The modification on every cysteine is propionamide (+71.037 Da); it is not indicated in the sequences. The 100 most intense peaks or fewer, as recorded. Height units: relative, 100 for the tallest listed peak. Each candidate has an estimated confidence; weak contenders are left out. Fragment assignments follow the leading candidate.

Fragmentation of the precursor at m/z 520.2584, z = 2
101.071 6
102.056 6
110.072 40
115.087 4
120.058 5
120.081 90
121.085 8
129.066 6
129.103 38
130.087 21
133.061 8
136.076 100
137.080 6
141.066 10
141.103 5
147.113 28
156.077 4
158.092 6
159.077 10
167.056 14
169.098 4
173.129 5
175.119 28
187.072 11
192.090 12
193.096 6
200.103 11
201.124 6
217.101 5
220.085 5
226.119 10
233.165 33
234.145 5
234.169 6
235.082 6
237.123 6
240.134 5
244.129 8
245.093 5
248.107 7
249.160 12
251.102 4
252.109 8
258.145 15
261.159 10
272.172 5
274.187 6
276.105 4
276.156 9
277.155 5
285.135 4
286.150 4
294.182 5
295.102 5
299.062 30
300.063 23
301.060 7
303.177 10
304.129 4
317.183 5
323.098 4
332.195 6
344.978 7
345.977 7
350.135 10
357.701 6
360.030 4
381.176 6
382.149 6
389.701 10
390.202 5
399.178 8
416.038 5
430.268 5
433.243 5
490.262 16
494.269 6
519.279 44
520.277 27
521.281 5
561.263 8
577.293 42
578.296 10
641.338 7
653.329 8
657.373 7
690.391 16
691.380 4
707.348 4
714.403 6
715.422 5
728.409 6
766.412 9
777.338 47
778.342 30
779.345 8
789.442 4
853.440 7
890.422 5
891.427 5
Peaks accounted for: 136.076 [Imm-Y] | 577.293 [y6] | 129.103 [y1-H2O] | 147.113 [y1] | 130.087 [y1-NH3] | 490.262 [y5] | 690.391 [y7] | 258.145 [y2-NH3] | 187.072 [b2] | 159.077 [a2] | 578.296 [y6 iso1] | 350.135 [b3] | 853.440 [y8] | 101.071 [Imm-Q] | 237.123 [y5-NH3^2] | 332.195 [y3] | 137.080 [Imm-Y iso1] | 433.243 [y4]
Ranking: {"ADYLSGTGQK": "almost certain, 99%"}
Chemical formula: C44H70N12O17
Precursor error: +3.9 ppm
Bonds covered: 7 of 9
Residues the ladder does not order: A1-D2, G8-Q9

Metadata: enzyme=trypsin. Run on Q Exactive.